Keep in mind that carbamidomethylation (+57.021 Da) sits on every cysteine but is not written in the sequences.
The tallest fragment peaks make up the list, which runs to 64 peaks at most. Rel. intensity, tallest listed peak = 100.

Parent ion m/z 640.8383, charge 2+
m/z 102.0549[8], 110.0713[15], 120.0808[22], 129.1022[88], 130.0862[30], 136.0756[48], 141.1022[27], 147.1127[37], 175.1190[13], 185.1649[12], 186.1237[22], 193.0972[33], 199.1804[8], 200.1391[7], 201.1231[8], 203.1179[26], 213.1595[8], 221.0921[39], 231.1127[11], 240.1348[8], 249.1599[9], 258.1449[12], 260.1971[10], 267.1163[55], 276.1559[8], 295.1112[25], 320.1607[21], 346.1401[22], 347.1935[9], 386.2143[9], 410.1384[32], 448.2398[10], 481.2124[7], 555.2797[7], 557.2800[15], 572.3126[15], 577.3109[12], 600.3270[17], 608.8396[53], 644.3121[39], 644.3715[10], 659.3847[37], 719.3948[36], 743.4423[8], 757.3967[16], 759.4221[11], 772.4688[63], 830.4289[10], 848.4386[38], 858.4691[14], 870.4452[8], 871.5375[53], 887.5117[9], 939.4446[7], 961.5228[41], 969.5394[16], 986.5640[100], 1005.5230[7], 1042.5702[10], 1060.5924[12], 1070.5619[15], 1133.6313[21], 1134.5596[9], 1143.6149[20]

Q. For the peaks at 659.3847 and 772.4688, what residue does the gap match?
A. Taking the difference yields 113.0841, in agreement with leucine or isoleucine (L/I), residue mass 113.0841.

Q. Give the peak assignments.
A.
mz,ion
102.0549,imm E
120.0808,imm F
129.1022,y1-H2O
130.0862,y1-NH3
147.1127,y1
231.1127,b2-CH4SO
258.1449,y2-H2O
267.1163,a2
276.1559,y2
295.1112,b2
346.1401,b3-CH4SO
410.1384,b3
608.8396,prec-CH4SO^2
659.3847,y5
772.4688,y6
871.5375,y7
969.5394,y8-NH3
986.5640,y8
1005.5230,b8
1070.5619,b9-CH4SO
1133.6313,y9
1134.5596,b9

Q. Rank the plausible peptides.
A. M(+15.99)FDVLNRLEK
Est. probability: 99%
Not ruled out: n/a

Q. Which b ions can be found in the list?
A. b2, b3, b8 and b9.

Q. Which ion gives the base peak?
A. mz=986.5640; ion=y8; description=the last 8 residues (DVLNRLEK), charge 1+

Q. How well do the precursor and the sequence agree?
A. Using the theoretical m/z of 640.8370, one obtains an error of +2.0 ppm.

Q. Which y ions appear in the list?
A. y1, y2, y5, y6, y7, y8 and y9.